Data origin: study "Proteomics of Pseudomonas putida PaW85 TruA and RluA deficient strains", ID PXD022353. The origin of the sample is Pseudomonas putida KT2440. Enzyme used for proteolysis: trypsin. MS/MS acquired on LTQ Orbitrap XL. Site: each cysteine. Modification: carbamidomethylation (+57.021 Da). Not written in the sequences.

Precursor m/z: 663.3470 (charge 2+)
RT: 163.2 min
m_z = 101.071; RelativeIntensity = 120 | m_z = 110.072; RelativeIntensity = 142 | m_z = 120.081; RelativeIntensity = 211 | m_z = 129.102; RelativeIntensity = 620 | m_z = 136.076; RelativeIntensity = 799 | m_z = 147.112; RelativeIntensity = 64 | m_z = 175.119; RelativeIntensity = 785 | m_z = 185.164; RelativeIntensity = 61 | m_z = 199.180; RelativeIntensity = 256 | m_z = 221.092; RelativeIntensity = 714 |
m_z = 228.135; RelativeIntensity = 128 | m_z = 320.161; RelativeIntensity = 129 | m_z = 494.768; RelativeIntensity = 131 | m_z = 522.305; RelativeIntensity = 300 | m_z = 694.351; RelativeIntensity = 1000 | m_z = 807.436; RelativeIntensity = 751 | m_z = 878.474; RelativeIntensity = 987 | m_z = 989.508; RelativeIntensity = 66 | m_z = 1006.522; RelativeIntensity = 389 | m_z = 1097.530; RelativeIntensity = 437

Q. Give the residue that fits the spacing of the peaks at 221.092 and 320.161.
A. Gap of 99.069 observed, consistent with residue mass 99.068 for valine (V).

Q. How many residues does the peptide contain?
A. Its length is 12 residues.

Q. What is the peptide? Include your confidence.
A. YGVQALGDYLAR
How sure: very strong, 99%

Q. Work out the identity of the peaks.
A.
m/z 175.119: y1
m/z 522.305: y4
m/z 694.351: y6
m/z 807.436: y7
m/z 878.474: y8
m/z 221.092: b2
m/z 320.161: b3
m/z 989.508: y9-NH3
m/z 494.768: y9-H2O^2+
m/z 228.135: int VQ
m/z 101.071: imm Q
m/z 136.076: imm Y

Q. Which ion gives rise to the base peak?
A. m/z 694.351 is assigned as y6, that is, the last 6 residues (GDYLAR), charge 1+.